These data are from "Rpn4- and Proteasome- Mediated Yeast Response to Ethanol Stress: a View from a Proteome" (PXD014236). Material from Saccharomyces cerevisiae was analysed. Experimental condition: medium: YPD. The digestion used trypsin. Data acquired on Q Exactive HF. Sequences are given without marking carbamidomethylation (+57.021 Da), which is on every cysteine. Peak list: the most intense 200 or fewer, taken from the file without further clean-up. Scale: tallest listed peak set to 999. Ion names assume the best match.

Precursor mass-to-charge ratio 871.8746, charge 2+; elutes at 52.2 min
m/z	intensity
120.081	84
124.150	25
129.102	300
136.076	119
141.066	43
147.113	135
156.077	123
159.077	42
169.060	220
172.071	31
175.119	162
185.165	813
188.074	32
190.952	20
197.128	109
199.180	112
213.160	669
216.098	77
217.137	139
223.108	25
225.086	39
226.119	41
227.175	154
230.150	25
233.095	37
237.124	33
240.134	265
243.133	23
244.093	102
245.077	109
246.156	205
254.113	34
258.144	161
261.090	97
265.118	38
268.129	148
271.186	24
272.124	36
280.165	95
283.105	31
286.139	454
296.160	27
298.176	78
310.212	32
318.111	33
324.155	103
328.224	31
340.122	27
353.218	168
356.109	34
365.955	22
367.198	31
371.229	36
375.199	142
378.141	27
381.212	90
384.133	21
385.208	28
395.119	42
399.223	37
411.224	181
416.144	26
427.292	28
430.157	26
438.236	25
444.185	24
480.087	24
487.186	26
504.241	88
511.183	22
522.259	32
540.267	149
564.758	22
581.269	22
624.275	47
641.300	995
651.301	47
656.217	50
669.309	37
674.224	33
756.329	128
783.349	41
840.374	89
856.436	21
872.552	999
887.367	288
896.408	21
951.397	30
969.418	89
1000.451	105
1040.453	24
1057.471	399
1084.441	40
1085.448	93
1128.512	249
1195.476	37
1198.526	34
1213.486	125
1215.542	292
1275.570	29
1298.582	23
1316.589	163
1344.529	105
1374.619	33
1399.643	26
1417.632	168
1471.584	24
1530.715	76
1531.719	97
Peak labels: 129.10 [y1-H2O], 136.08 [immonium Y], 147.11 [y1], 159.08 [a2], 169.06 [b2-H2O], 230.15 [y2-H2O], 258.14 [a3], 268.13 [b3-H2O], 286.14 [b3], 371.23 [a4], 381.21 [b4-H2O], 399.22 [b4], 411.22 [y3], 416.14 [internal-DEGN], 430.16 [internal-EGNE], 522.26 [y4-H2O], 540.27 [y4], 641.30 [b6-H2O], 651.30 [y5-H2O], 669.31 [y5], 756.33 [b7-H2O], 783.35 [y6], 840.37 [y7], 951.40 [y8-H2O], 969.42 [y8], 1084.44 [y9], 1195.48 [y10-H2O], 1213.49 [y10], 1344.53 [y11]
Ranked matches:
#1 EGVLMEDEGNEEYTK (99%)
Mods: none
Chemical formula: C72H111N17O31S
Monoisotopic mass: 1741.7353 Da
Share of listed intensity explained: 32%
Taxon: Saccharomyces cerevisiae
Precursor neutral mass: 1741.735 Da
Order not fixed by the main ion series: E1-V3, Y13-T14